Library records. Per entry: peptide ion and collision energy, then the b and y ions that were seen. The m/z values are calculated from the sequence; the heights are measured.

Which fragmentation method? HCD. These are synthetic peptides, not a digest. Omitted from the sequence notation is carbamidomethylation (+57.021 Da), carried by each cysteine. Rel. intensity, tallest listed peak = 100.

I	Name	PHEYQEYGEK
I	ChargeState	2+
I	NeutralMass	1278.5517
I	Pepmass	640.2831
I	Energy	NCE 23
MZ;I(rel);assignment
591.757;100;y9++
235.119;78;b2
1045.447;56;y8
916.405;18;y7
364.162;15;b3
496.240;13;y4
784.326;9;b6
147.113;8;y1
1133.453;8;b9
333.177;7;y3
753.341;6;y6
527.225;4;b4
625.283;4;y5
947.389;4;b7
655.283;3;b5
1182.506;3;y9
276.155;2;y2
1004.411;2;b8
567.230;1;b9++
$$$$

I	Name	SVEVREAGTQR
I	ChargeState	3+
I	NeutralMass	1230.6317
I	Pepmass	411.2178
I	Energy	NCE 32
MZ;I(rel);assignment
523.273;100;y9++
458.752;34;y8++
175.119;11;y1
572.807;8;y10++
187.108;6;b2
461.247;6;y4
661.326;6;y6
532.284;5;y5
409.217;3;y7++
303.178;2;y2
$$$$

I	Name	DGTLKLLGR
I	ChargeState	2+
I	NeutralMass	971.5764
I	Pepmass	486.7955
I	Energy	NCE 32
MZ;I(rel);assignment
458.309;100;y4
586.404;98;y5
429.282;57;y8++
274.103;48;b3
345.224;36;y3
699.488;36;y6
232.140;16;y2
350.247;15;y6++
400.771;15;y7++
293.705;13;y5++
175.119;9;y1
173.056;7;b2
628.366;7;b6
387.187;4;b4
800.535;4;y7
741.451;3;b7
515.282;1;b5
$$$$

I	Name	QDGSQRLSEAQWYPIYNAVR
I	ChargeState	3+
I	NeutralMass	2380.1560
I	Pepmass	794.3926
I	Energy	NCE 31
MZ;I(rel);assignment
832.468;100;y7
995.531;21;y8
622.331;19;y5
1200.560;17;b11
416.737;16;y7++
600.784;11;b11++
1181.610;9;y9
175.119;8;y1
735.415;8;y6
785.390;7;b7
1072.502;7;b10
536.755;6;b10++
693.823;6;b12++
872.422;5;b8
459.267;3;y4
775.355;3;b13++
997.516;3;y16++
1001.465;3;b9
1069.542;3;y18++
244.093;2;b2
498.269;2;y8++
501.236;2;b9++
1549.703;2;b13
$$$$

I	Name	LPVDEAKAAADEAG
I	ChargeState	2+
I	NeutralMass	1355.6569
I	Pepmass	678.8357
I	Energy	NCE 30
MZ;I(rel);assignment
622.294;100;y13++
211.144;78;b2
1047.459;58;y11
605.801;53;b12++
1146.527;45;y12
541.280;43;b11++
641.320;42;b13++
147.076;40;y2
310.213;24;b3
554.282;22;b5
625.319;21;b6
895.488;21;b9
803.389;20;y9
425.239;19;b4
824.451;18;b8
966.525;17;b10
753.414;15;b7
932.432;15;y10
1210.595;15;b12
1243.580;15;y13
1081.552;14;b11
732.352;12;y8
276.119;9;y3
483.766;9;b10++
604.257;8;y7
391.146;7;y4
448.248;6;b9++
462.183;5;y5
533.220;3;y6
412.729;2;b8++
$$$$

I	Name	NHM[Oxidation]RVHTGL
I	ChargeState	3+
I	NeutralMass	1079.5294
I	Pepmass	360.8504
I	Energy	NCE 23
MZ;I(rel);assignment
475.225;100;b8++
396.190;93;b6++
132.102;72;y1
189.123;44;y2
483.751;35;y8++
415.221;26;y7++
252.109;25;b2
446.714;25;b7++
290.171;22;y3
654.314;12;b5
$$$$

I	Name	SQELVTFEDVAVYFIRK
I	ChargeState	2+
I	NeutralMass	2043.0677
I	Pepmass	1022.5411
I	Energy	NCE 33
MZ;I(rel);assignment
345.140;100;b3
216.098;73;b2
458.225;53;b4
1487.789;31;y12
726.430;19;y5
1239.673;19;y10
896.535;18;y7
1386.742;15;y11
557.293;14;b5
995.604;14;y8
1110.631;14;y9
1586.858;12;y13
563.366;10;y4
303.214;8;y2
825.498;8;y6
416.298;6;y3
658.341;5;b6
147.113;3;y1
805.409;3;b7
1699.942;2;y14
$$$$

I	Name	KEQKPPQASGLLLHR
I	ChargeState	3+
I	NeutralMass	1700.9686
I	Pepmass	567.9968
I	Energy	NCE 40
MZ;I(rel);assignment
175.119;100;y1
866.521;42;y8
594.846;40;y11++
795.484;33;y7
708.452;29;y6
538.346;27;y4
425.262;17;y3
1091.632;17;y10
546.320;15;y10++
1188.685;15;y11
312.178;13;y2
258.145;10;b2
514.298;10;b4
994.579;10;y9
386.203;6;b3
354.706;4;b6++
611.351;4;b5
658.893;4;y12++
$$$$

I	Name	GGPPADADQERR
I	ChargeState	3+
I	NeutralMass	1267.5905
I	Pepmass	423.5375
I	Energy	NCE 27
MZ;I(rel);assignment
529.255;100;y9++
577.781;12;y10++
387.696;11;y6++
480.728;8;y8++
294.664;6;y4++
212.103;3;b3
331.220;3;y2
445.210;3;y7++
115.050;2;b2
166.114;2;y2++
175.119;2;y1
588.321;2;y4
$$$$

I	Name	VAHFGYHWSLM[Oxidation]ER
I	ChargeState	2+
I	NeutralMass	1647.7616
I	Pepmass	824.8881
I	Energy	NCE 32
MZ;I(rel);assignment
308.172;100;b3
739.835;51;y11++
1194.536;45;y9
1341.604;29;y10
175.119;27;y1
974.451;25;y7
775.354;23;y12++
837.392;22;y6
675.325;21;b6
671.306;20;y10++
455.240;15;b4
512.262;14;b5
651.313;14;y5
812.384;12;b7
171.113;10;b2
1137.515;10;y8
998.463;9;b8
304.162;7;y2
597.772;6;y9++
487.729;5;y7++
1198.579;5;b10
451.197;3;y3
$$$$

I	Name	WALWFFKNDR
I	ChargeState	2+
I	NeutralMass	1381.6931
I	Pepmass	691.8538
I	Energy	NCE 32
MZ;I(rel);assignment
826.421;100;y6
258.124;88;b2
1012.500;74;y7
679.352;53;y5
563.296;44;y8++
1125.584;38;y8
371.208;36;b3
175.119;26;y1
598.814;26;y9++
506.754;25;y7++
532.284;21;y4
404.189;14;y3
1196.621;12;y9
413.714;10;y6++
557.287;8;b4
1208.589;5;b9
704.355;4;b5
290.146;3;y2
340.180;1;y5++
$$$$